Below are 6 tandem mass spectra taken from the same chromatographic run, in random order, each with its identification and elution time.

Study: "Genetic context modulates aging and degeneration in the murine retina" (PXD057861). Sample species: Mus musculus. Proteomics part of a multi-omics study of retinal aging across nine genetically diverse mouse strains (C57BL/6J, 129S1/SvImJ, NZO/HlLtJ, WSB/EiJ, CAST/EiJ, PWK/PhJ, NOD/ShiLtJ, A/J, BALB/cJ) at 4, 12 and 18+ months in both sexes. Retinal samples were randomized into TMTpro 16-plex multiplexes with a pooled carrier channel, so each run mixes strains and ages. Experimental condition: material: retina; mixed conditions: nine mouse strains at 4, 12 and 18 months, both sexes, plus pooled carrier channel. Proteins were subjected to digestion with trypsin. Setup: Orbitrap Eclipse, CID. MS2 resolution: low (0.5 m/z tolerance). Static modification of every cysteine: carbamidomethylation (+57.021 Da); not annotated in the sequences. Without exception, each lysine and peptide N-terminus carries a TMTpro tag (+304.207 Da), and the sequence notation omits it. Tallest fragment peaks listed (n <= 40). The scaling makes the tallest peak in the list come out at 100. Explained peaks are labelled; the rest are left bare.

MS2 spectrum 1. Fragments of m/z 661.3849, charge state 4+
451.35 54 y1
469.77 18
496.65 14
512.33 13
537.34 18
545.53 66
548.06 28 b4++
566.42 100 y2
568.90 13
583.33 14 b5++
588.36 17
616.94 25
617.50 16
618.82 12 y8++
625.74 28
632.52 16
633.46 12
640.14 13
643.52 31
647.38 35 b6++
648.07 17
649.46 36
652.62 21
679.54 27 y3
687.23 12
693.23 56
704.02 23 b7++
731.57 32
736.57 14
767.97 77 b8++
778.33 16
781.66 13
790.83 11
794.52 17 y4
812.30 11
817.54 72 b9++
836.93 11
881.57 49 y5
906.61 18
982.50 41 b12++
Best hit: EKDLAQLQVQSDLDK [secure]
tR = 79.8 min

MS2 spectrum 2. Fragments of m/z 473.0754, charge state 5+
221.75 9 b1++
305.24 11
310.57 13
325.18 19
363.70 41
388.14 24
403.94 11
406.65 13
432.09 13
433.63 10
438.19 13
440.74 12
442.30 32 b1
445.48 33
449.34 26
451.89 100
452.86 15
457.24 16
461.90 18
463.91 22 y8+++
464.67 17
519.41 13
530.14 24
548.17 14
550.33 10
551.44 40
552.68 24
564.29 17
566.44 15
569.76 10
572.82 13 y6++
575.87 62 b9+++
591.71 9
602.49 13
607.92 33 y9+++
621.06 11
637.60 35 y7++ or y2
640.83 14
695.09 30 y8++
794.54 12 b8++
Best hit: HVKDEQIEHWK [probable]
tR = 49.8 min

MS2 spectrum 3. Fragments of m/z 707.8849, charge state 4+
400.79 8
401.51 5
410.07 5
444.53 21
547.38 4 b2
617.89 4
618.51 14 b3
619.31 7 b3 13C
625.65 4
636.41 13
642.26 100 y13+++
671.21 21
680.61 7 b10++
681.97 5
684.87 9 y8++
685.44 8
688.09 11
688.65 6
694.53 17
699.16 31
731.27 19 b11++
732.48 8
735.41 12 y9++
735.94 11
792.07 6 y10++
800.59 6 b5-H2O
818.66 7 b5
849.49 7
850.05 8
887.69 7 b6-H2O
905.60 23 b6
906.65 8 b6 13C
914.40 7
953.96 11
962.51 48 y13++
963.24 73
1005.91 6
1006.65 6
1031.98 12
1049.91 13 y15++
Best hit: ELALSSPEDLTQDFEELKR [secure]
tR = 116.8 min

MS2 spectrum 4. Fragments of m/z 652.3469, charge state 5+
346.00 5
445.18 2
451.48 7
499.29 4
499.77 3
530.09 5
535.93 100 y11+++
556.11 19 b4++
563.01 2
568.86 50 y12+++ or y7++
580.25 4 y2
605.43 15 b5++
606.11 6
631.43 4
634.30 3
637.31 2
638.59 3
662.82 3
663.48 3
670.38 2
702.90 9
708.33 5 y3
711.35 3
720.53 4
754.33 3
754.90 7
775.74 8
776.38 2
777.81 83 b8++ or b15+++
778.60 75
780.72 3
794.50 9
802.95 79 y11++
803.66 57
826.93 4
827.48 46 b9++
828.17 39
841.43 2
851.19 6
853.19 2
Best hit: KMEIVDDDVPSFHAHGYQEK [secure]
tR = 68.9 min

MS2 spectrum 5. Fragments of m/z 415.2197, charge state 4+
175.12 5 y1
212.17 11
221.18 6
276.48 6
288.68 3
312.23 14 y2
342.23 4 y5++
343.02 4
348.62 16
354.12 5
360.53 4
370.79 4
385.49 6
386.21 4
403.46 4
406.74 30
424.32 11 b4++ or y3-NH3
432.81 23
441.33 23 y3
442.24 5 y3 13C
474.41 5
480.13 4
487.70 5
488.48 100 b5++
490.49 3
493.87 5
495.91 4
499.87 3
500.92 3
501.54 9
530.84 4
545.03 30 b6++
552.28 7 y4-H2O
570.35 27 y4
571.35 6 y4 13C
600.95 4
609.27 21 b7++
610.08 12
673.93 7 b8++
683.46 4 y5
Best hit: EREQQIEEHR [secure]
tR = 23.1 min

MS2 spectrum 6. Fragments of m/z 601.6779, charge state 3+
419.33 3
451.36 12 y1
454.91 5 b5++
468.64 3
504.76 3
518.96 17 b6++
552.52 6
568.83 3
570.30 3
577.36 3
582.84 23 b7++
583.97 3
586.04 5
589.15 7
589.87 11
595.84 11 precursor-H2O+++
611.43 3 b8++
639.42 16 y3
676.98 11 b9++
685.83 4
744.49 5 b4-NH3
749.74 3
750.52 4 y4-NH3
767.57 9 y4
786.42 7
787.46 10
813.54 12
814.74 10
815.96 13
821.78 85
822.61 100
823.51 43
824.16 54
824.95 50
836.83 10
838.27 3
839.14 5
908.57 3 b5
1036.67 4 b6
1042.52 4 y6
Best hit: RNSVFQQGMK [secure]
tR = 49.1 min